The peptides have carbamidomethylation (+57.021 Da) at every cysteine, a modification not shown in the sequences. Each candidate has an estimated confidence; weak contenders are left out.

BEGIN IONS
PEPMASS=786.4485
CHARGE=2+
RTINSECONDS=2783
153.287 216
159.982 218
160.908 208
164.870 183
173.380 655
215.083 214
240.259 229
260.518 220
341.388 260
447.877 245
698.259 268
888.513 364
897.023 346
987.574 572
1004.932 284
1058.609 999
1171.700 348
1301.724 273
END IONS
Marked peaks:
ion	m/z
y8	888.513
y9	987.574
y10	1058.609
y11	1171.700
Hits:
  TGIELAVEEAVLSLK [90%]
Formula: C70H122N16O24; Calculated mass: 1570.8818 Da; Explained intensity: 37%; Cleavages seen: 4 of 14; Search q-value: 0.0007; Organism: Ferrimicrobium acidiphilum; Measured neutral mass: 1570.882 Da

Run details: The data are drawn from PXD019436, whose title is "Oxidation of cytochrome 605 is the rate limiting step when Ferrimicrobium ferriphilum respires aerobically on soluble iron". The sample under study is from Ferrimicrobium acidiphilum DSM 19497. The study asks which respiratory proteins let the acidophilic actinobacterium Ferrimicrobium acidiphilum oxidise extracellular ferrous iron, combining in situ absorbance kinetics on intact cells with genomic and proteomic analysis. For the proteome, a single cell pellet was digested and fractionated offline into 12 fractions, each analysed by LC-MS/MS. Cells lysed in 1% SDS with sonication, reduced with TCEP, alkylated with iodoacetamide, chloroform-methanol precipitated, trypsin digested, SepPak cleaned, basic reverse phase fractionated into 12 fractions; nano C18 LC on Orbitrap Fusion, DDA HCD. The sample: strain: DSM 19497; material: cells. The proteins had been digested by trypsin. Instrument: Orbitrap Fusion, HCD.